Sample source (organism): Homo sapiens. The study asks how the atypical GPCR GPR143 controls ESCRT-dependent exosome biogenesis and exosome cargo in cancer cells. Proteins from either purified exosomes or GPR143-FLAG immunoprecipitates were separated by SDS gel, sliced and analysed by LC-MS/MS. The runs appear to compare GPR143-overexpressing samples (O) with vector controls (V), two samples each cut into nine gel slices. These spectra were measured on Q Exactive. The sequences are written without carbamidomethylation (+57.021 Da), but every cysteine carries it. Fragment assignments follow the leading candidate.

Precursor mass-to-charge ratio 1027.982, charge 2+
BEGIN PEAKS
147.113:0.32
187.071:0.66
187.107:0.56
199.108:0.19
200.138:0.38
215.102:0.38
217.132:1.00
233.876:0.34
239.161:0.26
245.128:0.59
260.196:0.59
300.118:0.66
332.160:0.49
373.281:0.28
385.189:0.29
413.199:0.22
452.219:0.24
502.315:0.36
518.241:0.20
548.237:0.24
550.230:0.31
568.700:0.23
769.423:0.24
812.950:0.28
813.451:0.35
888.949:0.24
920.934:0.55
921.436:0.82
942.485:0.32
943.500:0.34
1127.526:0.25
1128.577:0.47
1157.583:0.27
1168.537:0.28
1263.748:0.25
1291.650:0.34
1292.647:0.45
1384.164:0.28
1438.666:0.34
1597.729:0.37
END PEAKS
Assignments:
147.113 → y1
260.196 → y2
373.281 → y3
502.315 → y4
942.485 → y7
1128.577 → y8
1291.650 → y9
1438.666 → y10
920.934 → y14²⁺
215.102 → b2
187.107 → a2
332.160 → int. PFS
550.230 → int. PFSAM(+15.99)
921.436 → y14²⁺ isotope
943.500 → y7 isotope
1292.647 → y9 isotope
Rank 1: DVPFSAM(+15.99)YWYNYEILK, probability 99%
Modifications: oxidation on M7; Elemental formula: C99H135N19O27S; Monoisotopic mass: 2053.9496 Da; Species: Homo sapiens; Measured neutral mass: 2053.949 Da